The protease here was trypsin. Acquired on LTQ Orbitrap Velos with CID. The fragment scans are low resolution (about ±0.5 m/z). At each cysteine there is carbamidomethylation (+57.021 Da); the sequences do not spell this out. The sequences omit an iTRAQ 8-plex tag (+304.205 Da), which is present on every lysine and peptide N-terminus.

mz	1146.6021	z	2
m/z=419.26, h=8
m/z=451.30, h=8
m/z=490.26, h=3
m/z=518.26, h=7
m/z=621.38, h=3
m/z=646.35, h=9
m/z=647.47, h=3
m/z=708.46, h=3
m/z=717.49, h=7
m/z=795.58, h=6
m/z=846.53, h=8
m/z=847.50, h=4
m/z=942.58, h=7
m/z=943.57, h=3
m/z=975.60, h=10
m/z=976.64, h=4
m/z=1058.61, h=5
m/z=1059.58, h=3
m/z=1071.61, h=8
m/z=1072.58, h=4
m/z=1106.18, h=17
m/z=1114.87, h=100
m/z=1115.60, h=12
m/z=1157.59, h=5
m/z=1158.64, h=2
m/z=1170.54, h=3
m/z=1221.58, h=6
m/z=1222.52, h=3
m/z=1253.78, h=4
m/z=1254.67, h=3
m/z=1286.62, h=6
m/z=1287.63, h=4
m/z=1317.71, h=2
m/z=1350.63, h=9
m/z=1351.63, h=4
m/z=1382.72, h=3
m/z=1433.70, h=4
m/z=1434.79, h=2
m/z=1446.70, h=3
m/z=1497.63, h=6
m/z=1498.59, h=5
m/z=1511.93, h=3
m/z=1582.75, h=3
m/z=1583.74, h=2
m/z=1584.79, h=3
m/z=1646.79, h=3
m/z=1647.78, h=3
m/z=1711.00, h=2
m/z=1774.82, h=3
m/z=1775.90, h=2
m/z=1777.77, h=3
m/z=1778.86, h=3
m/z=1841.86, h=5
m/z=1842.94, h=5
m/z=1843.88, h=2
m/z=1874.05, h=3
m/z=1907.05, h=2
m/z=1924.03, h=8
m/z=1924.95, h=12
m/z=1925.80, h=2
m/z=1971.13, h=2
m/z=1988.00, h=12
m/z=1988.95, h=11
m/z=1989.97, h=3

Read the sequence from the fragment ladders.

For the precursor at m/z 1146.6021 in charge state 2+, the neutral mass is 2291.190 Da.

y ladder, read from the C-terminal end, beginning with water plus a proton (19.018):
y1 451.30: +432.28 = K(+304.21)
y3 621.38: +170.08 = a mass that would fit A + V, or G + L/I
y4 708.46: +87.08 = S
y5 795.58: +87.12 = S
y6 942.58: +147.00 = F
y7 1071.61: +129.03 = E
y8 1170.54: +98.93 = V
y9 1317.71: +147.17 = perhaps F, or M(+15.99)
y10 1446.70: +128.99 = E
y12 1646.79: +200.09 = a mass that would fit A + E, or L/I + S, or T + V
y13 1774.82: +128.03 = Q
y14 1874.05: +99.23 = V
Final y -> MH+: 418.15 = N with the terminal +304.21

b series from the N-terminal end, starting value H+ (1.007):
b1 419.26: +418.25 = N with the terminal +304.21
b2 518.26: +99.00 = V
b3 646.35: +128.09 = Q
b4 717.49: +71.14 = A
b5 846.53: +129.04 = E
b6 975.60: +129.07 = E
b8 1221.58: +245.98 = a mass that would fit D + M, or F + V, or M(+15.99) + V
b9 1350.63: +129.05 = E
b10 1497.63: +147.00 = F
b11 1584.79: +87.16 = S
b 1841.86: +257.07 = a mass that would fit A + W, or C(+57.02) + P, or E + Q, or R + T
Gap between the last b ion and the whole peptide (MH+, less water): 432.33 = K(+304.21)

Result: NVQAEE[147.17]VEFSS[170.08]K, incomplete where a mass is shown.

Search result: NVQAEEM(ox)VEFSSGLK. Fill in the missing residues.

The gap of 147.17 is M(ox), calculated 147.035.
The gap of 170.08 is GL, calculated 170.106.
Calculated mass 2291.193 Da; observed 2291.190 Da.

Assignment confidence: 0.99
Fragment assignments:
ion	m/z
b1	419.26
y1	451.30
a2	490.26
b2	518.26
y3	621.38
b3	646.35
b3 M+1	647.47
y4	708.46
b4	717.49
y5	795.58
b5	846.53
b5 M+1	847.50
y6	942.58
y6 M+1	943.57
b6	975.60
b6 M+1	976.64
y7	1071.61
y7 M+1	1072.58
y8	1170.54
b8	1221.58
b8 M+1	1222.52
y9	1317.71
b9	1350.63
b9 M+1	1351.63
y10	1446.70
b10	1497.63
b10 M+1	1498.59
b11	1584.79
y12	1646.79
y12 M+1	1647.78
y13	1774.82
y13 M+1	1775.90
b14	1841.86
b14 M+1	1842.94
y14	1874.05